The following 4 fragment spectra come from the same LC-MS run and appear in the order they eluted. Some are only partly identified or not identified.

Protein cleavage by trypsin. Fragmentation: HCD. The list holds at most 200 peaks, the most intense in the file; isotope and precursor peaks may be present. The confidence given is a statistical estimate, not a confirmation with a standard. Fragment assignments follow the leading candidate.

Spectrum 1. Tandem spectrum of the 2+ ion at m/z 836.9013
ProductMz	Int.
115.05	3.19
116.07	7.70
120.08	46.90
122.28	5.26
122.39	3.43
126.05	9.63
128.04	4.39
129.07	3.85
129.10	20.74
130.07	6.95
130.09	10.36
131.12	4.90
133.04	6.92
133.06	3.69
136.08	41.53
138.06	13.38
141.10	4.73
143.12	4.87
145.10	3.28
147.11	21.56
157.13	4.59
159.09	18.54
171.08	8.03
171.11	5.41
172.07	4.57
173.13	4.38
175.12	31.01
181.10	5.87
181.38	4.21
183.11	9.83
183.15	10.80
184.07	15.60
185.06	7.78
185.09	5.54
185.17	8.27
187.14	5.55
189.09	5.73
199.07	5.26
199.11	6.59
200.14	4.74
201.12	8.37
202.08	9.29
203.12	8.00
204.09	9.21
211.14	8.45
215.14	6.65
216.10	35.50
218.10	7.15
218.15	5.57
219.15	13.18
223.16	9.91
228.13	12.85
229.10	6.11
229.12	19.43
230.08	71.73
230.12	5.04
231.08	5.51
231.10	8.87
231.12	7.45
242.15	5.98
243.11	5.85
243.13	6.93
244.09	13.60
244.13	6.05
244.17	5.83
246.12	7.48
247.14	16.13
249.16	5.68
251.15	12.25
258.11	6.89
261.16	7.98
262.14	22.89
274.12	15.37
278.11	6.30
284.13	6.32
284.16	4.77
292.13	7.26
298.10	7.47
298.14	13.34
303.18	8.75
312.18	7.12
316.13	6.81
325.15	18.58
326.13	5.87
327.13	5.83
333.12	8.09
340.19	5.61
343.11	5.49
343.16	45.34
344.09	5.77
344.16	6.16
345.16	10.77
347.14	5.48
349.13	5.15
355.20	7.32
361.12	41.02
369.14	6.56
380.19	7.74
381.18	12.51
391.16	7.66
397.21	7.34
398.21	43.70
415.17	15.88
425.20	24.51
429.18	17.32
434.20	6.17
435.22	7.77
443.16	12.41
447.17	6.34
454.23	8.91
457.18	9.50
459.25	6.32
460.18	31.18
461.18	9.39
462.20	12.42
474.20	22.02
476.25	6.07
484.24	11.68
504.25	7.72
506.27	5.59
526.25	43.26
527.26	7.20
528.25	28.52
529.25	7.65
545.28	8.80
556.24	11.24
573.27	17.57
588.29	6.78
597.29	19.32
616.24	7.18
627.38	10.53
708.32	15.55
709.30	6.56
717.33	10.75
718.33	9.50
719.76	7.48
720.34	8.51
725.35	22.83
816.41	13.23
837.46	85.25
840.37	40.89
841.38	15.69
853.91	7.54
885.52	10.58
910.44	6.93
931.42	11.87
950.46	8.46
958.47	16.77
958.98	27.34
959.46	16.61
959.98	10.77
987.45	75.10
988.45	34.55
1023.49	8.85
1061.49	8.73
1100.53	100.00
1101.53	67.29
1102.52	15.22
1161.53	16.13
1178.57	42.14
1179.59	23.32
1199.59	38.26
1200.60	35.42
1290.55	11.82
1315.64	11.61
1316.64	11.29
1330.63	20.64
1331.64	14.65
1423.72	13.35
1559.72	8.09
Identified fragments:
- imm. F, 120.08
- y1-H2O, 129.10
- y1-NH3, 130.09
- imm. Y, 136.08
- y1, 147.11
- a2, 201.12
- int(N(+0.98)N-CO), 202.08
- int(MV-CO), 203.12
- int(DQ-CO), 216.10
- b2, 229.12
- int(N(+0.98)N), 230.08
- int(N(+0.98)N) M+1, 231.08
- int(MV), 231.12
- int(DQ), 244.09
- y2-H2O, 244.13
- int(LF), 261.16
- y2, 262.14
- b3-H2O, 325.15
- b3-NH3, 326.13
- b3, 343.16
- b3 M+1, 344.16
- int(NMV), 345.16
- int(N(+0.98)NM), 361.12
- int(FDQ), 391.16
- y3, 425.20
- int(N(+0.98)NMV), 460.18
- int(N(+0.98)NMV) M+1, 461.18
- int(FDQA), 462.20
- b4, 474.20
- y4, 526.25
- y4 M+1, 527.26
- b5-NH3, 556.24
- b5, 573.27
- y5, 597.29
- y6-NH3, 708.32
- y6, 725.35
- b7-NH3, 816.41
- y7, 840.37
- y7 M+1, 841.38
- b8-NH3, 931.42
- y8, 987.45
- y8 M+1, 988.45
- y9, 1100.53
- y9 M+1, 1101.53
- y10, 1199.59
- y10 M+1, 1200.60
- y11, 1330.63
- y11 M+1, 1331.64
- y13, 1559.72
Potential peptides:
- LN(+0.98)NMVLFDQATYDK, probability 85%
- LNN(+0.98)MVLFDQATYDK, probability 10%

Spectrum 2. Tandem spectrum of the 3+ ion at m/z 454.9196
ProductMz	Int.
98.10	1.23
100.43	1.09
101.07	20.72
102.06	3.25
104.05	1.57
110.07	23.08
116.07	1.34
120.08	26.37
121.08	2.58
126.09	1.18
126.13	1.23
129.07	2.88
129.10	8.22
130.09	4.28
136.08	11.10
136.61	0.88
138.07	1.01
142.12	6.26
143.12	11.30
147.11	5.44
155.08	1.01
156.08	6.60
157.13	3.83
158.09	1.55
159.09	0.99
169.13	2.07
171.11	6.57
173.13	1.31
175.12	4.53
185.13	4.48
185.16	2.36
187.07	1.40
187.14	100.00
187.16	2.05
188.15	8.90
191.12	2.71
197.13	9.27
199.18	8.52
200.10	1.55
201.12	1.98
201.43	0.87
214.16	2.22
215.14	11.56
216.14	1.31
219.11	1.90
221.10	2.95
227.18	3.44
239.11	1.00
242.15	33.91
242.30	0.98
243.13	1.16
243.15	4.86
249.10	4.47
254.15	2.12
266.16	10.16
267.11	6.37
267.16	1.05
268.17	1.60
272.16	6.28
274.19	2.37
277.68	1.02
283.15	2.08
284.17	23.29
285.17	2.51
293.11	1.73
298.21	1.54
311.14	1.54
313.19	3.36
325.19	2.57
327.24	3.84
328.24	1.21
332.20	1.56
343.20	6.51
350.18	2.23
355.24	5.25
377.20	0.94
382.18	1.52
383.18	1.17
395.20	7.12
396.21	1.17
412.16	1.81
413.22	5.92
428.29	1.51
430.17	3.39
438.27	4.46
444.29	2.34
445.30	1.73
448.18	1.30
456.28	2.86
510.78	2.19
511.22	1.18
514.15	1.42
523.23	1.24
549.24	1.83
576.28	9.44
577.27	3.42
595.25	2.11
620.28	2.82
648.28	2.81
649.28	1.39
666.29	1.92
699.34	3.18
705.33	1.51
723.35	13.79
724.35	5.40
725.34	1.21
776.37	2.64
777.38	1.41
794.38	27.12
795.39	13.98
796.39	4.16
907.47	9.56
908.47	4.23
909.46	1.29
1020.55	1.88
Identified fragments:
- int(GA-CO), 101.07
- imm. E, 102.06
- imm. H, 110.07
- imm. F, 120.08
- imm. F M+1, 121.08
- int(GA), 129.07
- y1-H2O, 129.10
- y1-NH3, 130.09
- imm. Y, 136.08
- int(LG-CO), 143.12
- y1, 147.11
- int(AL-CO), 157.13
- int(LG), 171.11
- int(AL), 185.13
- a2, 187.14
- a2 M+1, 188.15
- int(AF-CO), 191.12
- b2-H2O, 197.13
- int(LI-CO), 199.18
- b2, 215.14
- b2 M+1, 216.14
- int(AF), 219.11
- int(LI), 227.18
- int(EH-CO), 239.11
- int(LGA), 242.15
- int(LGA) M+1, 243.15
- int(EH-H2O), 249.10
- b3-H2O, 254.15
- y2-H2O, 266.16
- int(EH), 267.11
- y2-H2O M+1, 267.16
- b3, 272.16
- y2, 284.17
- y2 M+1, 285.17
- int(YE), 293.11
- int(ALI), 298.21
- b4-H2O, 325.19
- int(IAF), 332.20
- b4, 343.20
- int(LGAL), 355.24
- int(AFY), 382.18
- y3-H2O, 395.20
- y3-H2O M+1, 396.21
- int(YEH-H2O), 412.16
- y3, 413.22
- int(YEH), 430.17
- b5-H2O, 438.27
- y8++, 510.78
- int(AFYE), 511.22
- y4, 576.28
- y5-H2O, 705.33
- y5, 723.35
- y5 M+1, 724.35
- y6-H2O, 776.37
- y6-H2O M+1, 777.38
- y6, 794.38
- y6 M+1, 795.39
- y6 M+2, 796.39
- y7, 907.47
- y7 M+1, 908.47
- y8, 1020.55
Potential peptides:
- TLGALIAFYEHK, probability 99%

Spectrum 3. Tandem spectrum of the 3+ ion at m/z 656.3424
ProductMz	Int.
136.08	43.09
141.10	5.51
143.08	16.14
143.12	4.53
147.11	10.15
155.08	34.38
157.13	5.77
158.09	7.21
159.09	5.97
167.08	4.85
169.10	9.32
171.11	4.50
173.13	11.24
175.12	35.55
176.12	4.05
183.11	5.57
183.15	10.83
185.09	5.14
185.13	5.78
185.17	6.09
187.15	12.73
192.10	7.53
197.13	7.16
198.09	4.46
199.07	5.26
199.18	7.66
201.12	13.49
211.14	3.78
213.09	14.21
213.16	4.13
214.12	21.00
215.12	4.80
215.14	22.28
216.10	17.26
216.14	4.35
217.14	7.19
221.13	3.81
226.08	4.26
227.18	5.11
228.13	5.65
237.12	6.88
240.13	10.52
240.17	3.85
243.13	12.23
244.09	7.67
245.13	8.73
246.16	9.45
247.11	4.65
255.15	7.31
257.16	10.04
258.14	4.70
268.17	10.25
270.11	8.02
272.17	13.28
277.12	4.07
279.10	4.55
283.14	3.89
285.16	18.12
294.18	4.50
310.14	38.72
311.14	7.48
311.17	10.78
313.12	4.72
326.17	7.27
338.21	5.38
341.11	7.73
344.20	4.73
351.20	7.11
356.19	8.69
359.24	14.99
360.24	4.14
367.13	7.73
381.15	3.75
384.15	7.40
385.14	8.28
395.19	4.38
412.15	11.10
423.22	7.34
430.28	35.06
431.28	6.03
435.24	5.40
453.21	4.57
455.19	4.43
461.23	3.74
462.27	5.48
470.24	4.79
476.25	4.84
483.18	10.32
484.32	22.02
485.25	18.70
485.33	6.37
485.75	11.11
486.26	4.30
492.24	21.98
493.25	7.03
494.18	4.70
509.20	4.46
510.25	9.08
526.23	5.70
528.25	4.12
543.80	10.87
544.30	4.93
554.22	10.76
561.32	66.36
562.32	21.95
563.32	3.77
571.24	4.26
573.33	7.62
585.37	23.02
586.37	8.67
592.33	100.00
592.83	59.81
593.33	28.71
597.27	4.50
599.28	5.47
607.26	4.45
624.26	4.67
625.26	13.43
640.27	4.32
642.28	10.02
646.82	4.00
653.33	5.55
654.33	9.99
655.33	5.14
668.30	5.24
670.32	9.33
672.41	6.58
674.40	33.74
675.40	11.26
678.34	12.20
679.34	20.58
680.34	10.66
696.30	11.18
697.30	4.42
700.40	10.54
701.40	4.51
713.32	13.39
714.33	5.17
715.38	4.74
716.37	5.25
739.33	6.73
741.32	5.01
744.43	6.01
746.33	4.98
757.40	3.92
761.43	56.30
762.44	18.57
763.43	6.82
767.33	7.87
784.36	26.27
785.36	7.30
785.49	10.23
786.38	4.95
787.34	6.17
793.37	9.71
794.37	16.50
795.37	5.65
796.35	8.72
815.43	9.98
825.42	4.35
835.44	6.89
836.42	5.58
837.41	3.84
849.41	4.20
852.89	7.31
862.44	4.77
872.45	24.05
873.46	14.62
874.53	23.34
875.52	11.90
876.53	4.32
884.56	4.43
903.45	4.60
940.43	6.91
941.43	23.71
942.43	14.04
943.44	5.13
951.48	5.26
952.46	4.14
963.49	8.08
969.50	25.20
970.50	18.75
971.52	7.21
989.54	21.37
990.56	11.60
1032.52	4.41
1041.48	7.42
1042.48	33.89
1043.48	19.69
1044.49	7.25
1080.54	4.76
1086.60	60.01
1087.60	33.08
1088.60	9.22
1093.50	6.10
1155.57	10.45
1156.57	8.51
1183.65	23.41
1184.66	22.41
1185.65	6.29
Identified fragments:
- int(AP-CO), 141.10
- b2, 143.08
- int(AL-CO), 157.13
- y1-NH3, 158.09
- int(AP), 169.10
- int(LS-CO), 173.13
- y1, 175.12
- y1 M+1, 176.12
- int(LS-H2O), 183.11
- int(PD-CO), 185.09
- int(AL), 185.13
- int(LS), 201.12
- int(PD), 213.09
- b3, 214.12
- b3 M+1, 215.12
- int(LM-CO), 217.14
- int(AAP), 240.13
- int(N(+0.98)GA), 244.09
- int(LM), 245.13
- y2, 246.16
- a4, 257.16
- b4, 285.16
- int(PPD), 310.14
- int(PPD) M+1, 311.14
- int(PDL), 326.17
- b5, 356.19
- y3, 359.24
- y3 M+1, 360.24
- int(PPDL), 423.22
- y4, 430.28
- y4 M+1, 431.28
- b6-NH3, 453.21
- b6, 470.24
- int(PPDLS), 510.25
- y10++, 543.80
- y5, 561.32
- y5 M+1, 562.32
- y11++, 592.33
- y11++ M+1, 592.83
- y11++ M+2, 593.33
- b8-NH3, 625.26
- b8, 642.28
- y6, 674.40
- y6 M+1, 675.40
- b9-NH3, 696.30
- b9, 713.32
- y7, 761.43
- y7 M+1, 762.44
- b10-NH3, 767.33
- b10, 784.36
- b10 M+1, 785.36
- y8, 874.53
- y9, 989.54
- y10, 1086.60
- y10 M+1, 1087.60
- y10 M+2, 1088.60
- b13, 1093.50
- y11, 1183.65
- y11 M+1, 1184.66
Potential peptides:
- AAAAANN(+0.98)GAAPPDLSLMALAR, probability 60%
- AAAAAN(+0.98)NGAAPPDLSLMALAR, probability 35%

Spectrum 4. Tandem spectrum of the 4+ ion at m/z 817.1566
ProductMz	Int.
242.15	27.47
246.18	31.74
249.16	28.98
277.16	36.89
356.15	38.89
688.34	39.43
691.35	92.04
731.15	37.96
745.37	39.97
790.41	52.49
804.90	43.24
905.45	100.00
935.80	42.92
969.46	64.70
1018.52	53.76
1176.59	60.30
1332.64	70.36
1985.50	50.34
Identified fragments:
- b2, 242.15
- y2, 246.18
- y13++, 804.90
- y16++, 969.46
- y11, 1332.64
Potential peptides:
- LQGVLTMVNEELDDVLYYEHNQMANVVK selected as M+1, probability 60%